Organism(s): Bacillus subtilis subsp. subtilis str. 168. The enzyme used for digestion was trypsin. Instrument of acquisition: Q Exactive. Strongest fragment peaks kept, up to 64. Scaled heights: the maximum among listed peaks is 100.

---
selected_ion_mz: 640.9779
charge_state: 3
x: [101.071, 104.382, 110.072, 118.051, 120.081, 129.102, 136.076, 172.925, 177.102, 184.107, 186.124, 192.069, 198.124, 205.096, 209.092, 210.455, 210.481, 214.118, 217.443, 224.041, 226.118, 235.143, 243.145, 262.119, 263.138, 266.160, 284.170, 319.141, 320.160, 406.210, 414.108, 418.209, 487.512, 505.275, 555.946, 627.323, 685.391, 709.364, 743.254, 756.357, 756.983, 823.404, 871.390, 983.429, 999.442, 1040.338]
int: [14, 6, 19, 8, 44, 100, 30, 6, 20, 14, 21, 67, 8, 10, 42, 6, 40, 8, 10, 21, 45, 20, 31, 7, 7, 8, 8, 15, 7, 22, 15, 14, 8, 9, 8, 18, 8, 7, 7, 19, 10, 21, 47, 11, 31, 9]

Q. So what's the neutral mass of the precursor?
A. 1919.912 Da, i.e. (m/z − 1.00728) × 3.

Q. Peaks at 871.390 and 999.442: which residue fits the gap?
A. Between the peaks lies a gap of 128.052, matching glutamine (Q), for which the residue mass is 128.059.

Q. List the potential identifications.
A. NKYVGFNVQDETQNHK
Chance of being right: 99%

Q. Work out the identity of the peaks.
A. y1-H2O at 129.102; y7 at 871.390; b2-NH3 at 226.118; immonium F at 120.081; y8 at 999.442; b2 at 243.145; immonium Y at 136.076; b3 at 406.210; b7 at 823.404; y6 at 756.357; immonium H at 110.072; y5 at 627.323; internal GFN at 319.141; internal VGFN at 418.209; immonium Q at 101.071; b4 at 505.275; y2 at 284.170; y2-H2O at 266.160; b6 at 709.364; internal YVG at 320.160

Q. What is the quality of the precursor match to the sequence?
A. Theoretical m/z = 640.9781, thus error = -0.4 ppm.